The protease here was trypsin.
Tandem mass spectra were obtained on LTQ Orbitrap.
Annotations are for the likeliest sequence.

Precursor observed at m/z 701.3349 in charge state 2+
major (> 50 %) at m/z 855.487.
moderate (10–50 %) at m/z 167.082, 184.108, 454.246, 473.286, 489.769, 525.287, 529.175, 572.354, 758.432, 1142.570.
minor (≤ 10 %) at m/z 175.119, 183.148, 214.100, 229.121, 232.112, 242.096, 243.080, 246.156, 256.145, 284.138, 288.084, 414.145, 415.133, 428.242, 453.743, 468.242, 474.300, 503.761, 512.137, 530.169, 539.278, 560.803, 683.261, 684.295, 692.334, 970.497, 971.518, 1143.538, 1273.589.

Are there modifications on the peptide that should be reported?
No reportable modification.

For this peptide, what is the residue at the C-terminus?
Arginine, R.

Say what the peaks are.
175.119 y1; 232.112 a2; 242.096 b2-H2O; 243.080 b2-NH3; 246.156 y2; 256.145 int PW-CO; 284.138 int PW; 288.084 int GDD; 414.145 b4-H2O; 415.133 b4-NH3; 428.242 y7++; 473.286 y4; 529.175 b5-H2O; 572.354 y5; 692.334 precursor-H2O++; 758.432 y6; 855.487 y7; 970.497 y8; 1142.570 y10; 1273.589 y11

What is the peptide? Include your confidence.
1) QMGDDPWVNLAR - very high

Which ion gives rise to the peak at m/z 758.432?
The ion y6 gives the peak at m/z 758.432; it corresponds to the last 6 residues (WVNLAR), charge 1+.

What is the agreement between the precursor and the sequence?
With a calculated m/z of 701.3326, the error comes to +3.3 ppm.

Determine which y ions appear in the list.
y1, y2, y4, y5, y6, y7, y8, y10 and y11.

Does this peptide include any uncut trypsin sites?
No missed sites.